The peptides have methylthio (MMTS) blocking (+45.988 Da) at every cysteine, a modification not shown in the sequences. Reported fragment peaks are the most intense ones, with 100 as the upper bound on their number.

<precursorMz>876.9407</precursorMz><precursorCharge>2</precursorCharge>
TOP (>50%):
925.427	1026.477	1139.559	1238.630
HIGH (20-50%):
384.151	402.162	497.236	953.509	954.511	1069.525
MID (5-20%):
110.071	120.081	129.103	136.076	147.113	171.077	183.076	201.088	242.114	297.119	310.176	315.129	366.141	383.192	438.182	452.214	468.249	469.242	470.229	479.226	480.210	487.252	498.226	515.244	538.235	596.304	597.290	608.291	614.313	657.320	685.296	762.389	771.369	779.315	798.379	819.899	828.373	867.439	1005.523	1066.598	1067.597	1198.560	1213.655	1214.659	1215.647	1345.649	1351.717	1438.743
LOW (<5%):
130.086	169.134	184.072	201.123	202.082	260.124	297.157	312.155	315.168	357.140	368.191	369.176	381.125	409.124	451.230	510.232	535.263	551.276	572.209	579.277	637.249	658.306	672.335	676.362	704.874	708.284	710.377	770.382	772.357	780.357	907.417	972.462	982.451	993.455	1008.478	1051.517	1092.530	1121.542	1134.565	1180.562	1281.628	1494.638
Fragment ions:
mz,ion
129.103,y1-H2O
130.086,y1-NH3
136.076,imm. Y
147.113,y1
183.076,b2-H2O
184.072,internal NS-H2O
201.088,b2
201.123,y2-NH3
202.082,internal NS
297.119,b3-H2O
297.157,internal NSI-H2O
315.129,b3
315.168,internal NSI
384.151,b4-H2O
402.162,b4
438.182,y4
487.252,a5
497.236,b5-H2O
498.226,b5-NH3
515.244,b5
551.276,y5
596.304,b6-H2O
597.290,b6-NH3
608.291,y6
614.313,b6
637.249,internal PGYGLC
676.362,y13(2+)
710.377,b7-NH3
828.373,y8
925.427,y9
1026.477,y10
1121.542,y11-H2O
1139.559,y11
1238.630,y12
1351.717,y13
1438.743,y14
ID: EANSIVITPGYGLCAAK (99%)
Calculated monoisotopic mass: 1751.8586 Da | Mass error: +4.7 ppm | Matched intensity: 55% | Cleavages seen: 12 of 16 | Protein: proton-translocating NAD(P)(+) transhydrogenase (Nnt, A0A8I6A0P0) | Residues: 978-994 | Neutral mass: 1751.867 Da
Apparently also in the isolation window: TSACFEPSLDYM[Oxidation]VTK (2+), giving b3 260.124, b4 409.124, y6 772.357, y9 1069.525, y10 1198.560, y12 1494.638

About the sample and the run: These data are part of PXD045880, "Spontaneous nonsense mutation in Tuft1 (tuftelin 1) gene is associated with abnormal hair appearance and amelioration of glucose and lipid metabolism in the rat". Taxon: Rattus norvegicus. Sample details: strain: BXH6 recombinant inbred; material: liver; genotype: wild type. Proteins were proteolysed with trypsin. Acquisition: HCD on Orbitrap Exploris 480.